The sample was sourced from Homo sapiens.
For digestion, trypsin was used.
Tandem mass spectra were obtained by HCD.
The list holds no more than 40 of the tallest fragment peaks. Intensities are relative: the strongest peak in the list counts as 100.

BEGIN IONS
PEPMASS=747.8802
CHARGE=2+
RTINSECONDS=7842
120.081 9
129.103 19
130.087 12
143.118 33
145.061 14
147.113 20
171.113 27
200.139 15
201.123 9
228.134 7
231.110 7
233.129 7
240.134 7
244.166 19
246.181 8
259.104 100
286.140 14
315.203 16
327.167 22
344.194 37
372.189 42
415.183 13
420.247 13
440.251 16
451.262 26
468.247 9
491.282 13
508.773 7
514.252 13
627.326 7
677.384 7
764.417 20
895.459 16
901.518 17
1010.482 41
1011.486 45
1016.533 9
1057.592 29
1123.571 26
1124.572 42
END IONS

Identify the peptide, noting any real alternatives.
1. SGNIIN[Deamidated]MSSVASSVK (confidence 0.99)

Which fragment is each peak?
129.103 y1-H2O
130.087 y1-NH3
143.118 internal VA-CO
145.061 b2
147.113 y1
171.113 internal VA
200.139 internal NI-CO
228.134 internal NI
231.110 a3
246.181 y2
259.104 b3
315.203 y3-H2O
344.194 a4
372.189 b4
420.247 y4
468.247 b5-NH3
491.282 y5
677.384 y7
764.417 y8
895.459 y9
1010.482 y10
1011.486 y10 M+1
1123.571 y11

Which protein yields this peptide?
Dehydrogenase/reductase SDR family member 6 (BDH2, Q9BUT1), residues 125 to 139.

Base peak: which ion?
m/z 259.104 is assigned as b3, that is, the first 3 residues (SGN), charge 1+.

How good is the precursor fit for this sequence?
Error in ppm: +4.2 (calculated m/z 747.8771).

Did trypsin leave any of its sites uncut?
Missed sites: 0.